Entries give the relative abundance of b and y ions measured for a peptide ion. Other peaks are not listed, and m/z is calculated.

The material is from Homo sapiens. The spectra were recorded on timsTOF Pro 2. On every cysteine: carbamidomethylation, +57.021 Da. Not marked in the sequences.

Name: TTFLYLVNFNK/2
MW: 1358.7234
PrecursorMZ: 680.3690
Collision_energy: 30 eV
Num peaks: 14
261.156 51 y2
350.171 30 b3
463.255 43 b4
522.267 49 y4
621.336 28 y5
626.318 48 b5
734.420 60 y6
739.403 43 b6
897.483 100 y7
952.514 40 b8
1010.567 48 y8
1099.582 38 b9
1157.635 44 y9
1258.683 50 y10

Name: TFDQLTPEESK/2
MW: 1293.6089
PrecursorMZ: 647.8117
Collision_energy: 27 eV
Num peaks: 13
249.123 91 b2
363.187 51 y3
364.150 100 b3
492.230 69 y4
589.283 51 y5
605.293 36 b5
690.330 79 y6
706.341 51 b6
803.393 56 b7
803.415 49 y7
931.473 64 y8
1046.500 80 y9
1148.511 60 b10

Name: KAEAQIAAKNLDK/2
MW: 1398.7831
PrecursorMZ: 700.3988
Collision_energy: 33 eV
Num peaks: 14
375.224 100 y3
489.267 58 y4
528.278 51 b5
617.362 54 y5
641.362 47 b6
712.399 67 b7
759.436 47 y7
783.436 66 b8
872.520 37 y8
911.531 45 b9
1000.579 40 y9
1025.574 27 b10
1071.616 16 y10
1253.685 25 b12

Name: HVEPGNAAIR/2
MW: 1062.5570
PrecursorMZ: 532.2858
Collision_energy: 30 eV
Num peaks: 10
237.135 52 b2
288.203 69 y2
366.177 40 b3
544.320 26 y5
601.342 27 y6
698.394 28 y7
705.331 26 b7
776.369 39 b8
827.437 100 y8
926.505 42 y9

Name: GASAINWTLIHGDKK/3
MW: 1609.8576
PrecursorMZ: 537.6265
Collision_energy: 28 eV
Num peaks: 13
275.208 60 y2
287.135 47 b4
549.309 58 y9^2
584.315 47 y5
606.330 100 y10^2
662.872 67 y11^2
697.399 44 y6
698.391 60 y12^2
741.907 57 y13^2
810.483 40 y7
911.531 30 y8
1097.610 37 y9
1211.653 25 y10

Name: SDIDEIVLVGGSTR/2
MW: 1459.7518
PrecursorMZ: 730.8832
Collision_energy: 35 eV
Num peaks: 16
363.199 32 y3
420.220 56 y4
431.177 81 b4
477.242 58 y5
560.220 41 b5
576.310 48 y6
673.304 24 b6
689.394 97 y7
772.372 71 b7
788.462 62 y8
885.456 100 b8
901.547 36 y9
984.525 54 b9
1030.589 37 y10
1041.546 26 b10
1145.616 33 y11

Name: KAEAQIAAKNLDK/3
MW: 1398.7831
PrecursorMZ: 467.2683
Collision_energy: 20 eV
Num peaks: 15
489.267 53 y4
528.278 50 b5
536.311 12 y10^2
569.833 59 b11^2
600.833 64 y11^2
617.362 21 y5
627.346 67 b12^2
636.351 100 y12^2
641.362 45 b6
688.399 35 y6
712.399 23 b7
759.436 62 y7
783.436 84 b8
872.520 40 y8
1071.616 30 y10